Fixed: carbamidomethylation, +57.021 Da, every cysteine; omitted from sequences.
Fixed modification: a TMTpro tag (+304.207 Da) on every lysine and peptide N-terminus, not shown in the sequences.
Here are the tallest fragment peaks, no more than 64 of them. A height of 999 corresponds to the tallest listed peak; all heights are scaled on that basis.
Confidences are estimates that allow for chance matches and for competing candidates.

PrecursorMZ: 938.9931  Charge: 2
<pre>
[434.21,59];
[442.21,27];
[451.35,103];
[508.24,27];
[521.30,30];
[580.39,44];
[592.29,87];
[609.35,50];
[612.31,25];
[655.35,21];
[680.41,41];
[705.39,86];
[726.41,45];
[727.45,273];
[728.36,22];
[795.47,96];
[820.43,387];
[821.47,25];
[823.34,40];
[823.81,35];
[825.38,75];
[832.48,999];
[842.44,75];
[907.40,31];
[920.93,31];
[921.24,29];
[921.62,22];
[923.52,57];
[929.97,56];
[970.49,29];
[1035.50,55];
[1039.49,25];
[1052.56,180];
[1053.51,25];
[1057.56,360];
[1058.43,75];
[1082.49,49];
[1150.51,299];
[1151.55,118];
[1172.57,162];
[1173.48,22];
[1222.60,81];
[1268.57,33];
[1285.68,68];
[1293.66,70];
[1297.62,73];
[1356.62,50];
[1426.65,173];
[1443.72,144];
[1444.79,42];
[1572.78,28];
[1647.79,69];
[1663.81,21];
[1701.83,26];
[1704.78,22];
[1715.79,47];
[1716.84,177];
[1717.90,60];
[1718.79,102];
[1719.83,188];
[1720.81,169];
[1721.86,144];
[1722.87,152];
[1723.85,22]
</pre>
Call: ESAIDSQDFEK (very high)
Formula: C69[13C]14H131N15[15N]4O29; Monoisotopic mass: 1875.9711 Da; Explained intensity: 49%; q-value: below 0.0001; Precursor neutral mass: 1875.972 Da; Residues the ladder does not order: none
Fragment ions: 820.43 b5+, 1057.56 y6+, 1150.51 b8+, 727.45 y3+, 1426.65 b10+, 1172.57 y7+, 1443.72 y10+, 1151.55 b8+ isotope, 451.35 y1+, 592.29 b3+, 705.39 b4+, 825.38 y4-NH3+, 842.44 y4+, 1058.43 y6+ isotope, 1297.62 b9+, 1285.68 y8+, 434.21 b1+, 929.97 prec-H2O++, 1035.50 b7+, 1356.62 y9+, 580.39 y2+, 1444.79 y10+ isotope, 1268.57 y8-NH3+, 907.40 b6+, 521.30 b2+, 970.49 y5+, 1039.49 y6-H2O+, 821.47 b5+ isotope, 728.36 y3+ isotope, 1173.48 y7+ isotope

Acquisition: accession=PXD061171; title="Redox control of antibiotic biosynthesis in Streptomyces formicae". Source organism: Streptomyces formicae. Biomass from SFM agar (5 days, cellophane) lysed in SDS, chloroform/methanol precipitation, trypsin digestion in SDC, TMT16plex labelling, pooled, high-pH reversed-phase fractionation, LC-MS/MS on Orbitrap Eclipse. Conditions of this sample: material: whole-cell biomass; medium: SFM agar; time: 5 days growth. The peptides result from digestion with trypsin. The measurements used Orbitrap Eclipse as the mass spectrometer and CID for fragmentation. Fragments were measured at unit resolution, so match them within 0.5 m/z.